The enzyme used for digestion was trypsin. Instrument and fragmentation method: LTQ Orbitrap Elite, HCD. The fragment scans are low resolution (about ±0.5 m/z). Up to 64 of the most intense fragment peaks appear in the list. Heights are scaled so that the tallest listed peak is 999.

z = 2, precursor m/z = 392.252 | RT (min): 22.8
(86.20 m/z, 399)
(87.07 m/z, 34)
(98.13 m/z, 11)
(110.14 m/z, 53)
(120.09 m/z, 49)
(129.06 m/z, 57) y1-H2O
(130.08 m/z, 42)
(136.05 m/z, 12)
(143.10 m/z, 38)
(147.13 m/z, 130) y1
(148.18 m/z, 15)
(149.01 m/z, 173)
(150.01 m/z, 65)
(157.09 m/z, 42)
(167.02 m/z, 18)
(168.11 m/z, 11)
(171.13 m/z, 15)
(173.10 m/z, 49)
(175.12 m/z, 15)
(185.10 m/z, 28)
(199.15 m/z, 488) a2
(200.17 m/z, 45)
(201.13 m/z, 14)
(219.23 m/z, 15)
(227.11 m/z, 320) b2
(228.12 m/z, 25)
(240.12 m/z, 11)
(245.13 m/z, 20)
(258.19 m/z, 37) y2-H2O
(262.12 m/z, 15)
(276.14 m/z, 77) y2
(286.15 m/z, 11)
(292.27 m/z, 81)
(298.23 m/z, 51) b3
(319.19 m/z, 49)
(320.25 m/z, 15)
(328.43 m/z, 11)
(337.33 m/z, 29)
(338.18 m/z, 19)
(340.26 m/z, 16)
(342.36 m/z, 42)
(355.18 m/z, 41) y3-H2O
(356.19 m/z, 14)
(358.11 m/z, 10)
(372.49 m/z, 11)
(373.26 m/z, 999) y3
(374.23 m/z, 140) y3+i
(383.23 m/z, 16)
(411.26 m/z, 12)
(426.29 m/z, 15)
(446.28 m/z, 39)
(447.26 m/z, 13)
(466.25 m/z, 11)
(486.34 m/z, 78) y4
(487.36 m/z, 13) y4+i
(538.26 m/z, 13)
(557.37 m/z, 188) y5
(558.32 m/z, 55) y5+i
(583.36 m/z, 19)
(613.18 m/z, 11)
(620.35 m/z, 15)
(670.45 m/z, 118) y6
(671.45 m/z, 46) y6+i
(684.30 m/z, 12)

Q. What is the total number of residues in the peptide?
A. Number of residues: 7.

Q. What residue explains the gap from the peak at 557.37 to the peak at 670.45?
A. The difference is 113.08, which corresponds to leucine or isoleucine (L/I), residue mass 113.08.

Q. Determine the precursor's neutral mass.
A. (m/z − 1.00728) × 2 = 782.489 Da.

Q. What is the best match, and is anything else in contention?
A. LLAIPEK
Assignment confidence: high
Competing matches: none found

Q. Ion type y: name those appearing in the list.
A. y1, y2, y3, y4, y5 and y6.